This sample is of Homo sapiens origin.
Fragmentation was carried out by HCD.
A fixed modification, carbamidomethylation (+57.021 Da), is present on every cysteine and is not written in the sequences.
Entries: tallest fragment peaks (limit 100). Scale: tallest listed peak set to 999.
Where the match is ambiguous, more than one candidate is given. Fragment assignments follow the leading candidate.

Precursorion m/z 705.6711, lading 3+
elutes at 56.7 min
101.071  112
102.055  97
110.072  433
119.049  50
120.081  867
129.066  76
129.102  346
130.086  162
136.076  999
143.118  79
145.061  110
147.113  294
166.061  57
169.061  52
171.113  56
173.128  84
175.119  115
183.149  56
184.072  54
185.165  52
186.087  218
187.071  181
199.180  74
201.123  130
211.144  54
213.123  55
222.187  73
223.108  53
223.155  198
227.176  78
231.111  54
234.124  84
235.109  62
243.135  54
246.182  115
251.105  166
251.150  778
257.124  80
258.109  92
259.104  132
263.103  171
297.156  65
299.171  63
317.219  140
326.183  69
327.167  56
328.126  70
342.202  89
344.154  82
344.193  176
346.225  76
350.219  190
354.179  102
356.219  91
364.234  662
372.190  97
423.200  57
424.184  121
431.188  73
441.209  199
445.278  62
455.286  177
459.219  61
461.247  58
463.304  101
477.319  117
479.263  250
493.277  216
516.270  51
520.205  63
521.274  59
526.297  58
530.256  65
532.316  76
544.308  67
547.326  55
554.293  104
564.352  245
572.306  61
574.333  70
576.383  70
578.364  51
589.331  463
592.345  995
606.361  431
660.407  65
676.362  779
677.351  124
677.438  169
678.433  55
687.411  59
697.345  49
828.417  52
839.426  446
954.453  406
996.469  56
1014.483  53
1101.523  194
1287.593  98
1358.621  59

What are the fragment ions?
[(147.113, "y1"), (246.182, "y2"), (317.219, "y3"), (445.278, "y4"), (589.331, "y6"), (676.362, "y7"), (839.426, "y8"), (954.453, "y9"), (1101.523, "y10"), (1287.593, "y12"), (1358.621, "y13"), (145.061, "b2"), (259.104, "b4"), (372.190, "b5"), (459.219, "b6"), (572.306, "b7"), (828.417, "b10"), (1014.483, "b12"), (129.102, "y1-H2O"), (130.086, "y1-NH3"), (184.072, "b3-H2O"), (354.179, "b5-H2O"), (441.209, "b6-H2O"), (554.293, "b7-H2O"), (996.469, "b12-H2O"), (231.111, "a4"), (344.193, "a5"), (544.308, "a7"), (257.124, "internal-GQA"), (258.109, "internal-AGE"), (299.171, "internal-IGQ"), (344.154, "internal-GSQA"), (101.071, "imm. Q"), (102.055, "imm. E"), (120.081, "imm. F"), (136.076, "imm. Y")]

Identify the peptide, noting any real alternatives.
GSGGLSIGQAGEFDYSGSQAVK
Probability: 0.99

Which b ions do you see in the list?
b2, b4, b5, b6, b7, b10 and b12.

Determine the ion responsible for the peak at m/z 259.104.
The ion observed at m/z 259.104 is b4. It represents the first 4 residues (GSGG), charge 1+.

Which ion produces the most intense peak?
m/z 136.076 is labelled imm. Y, which refers to the immonium ion of tyrosine.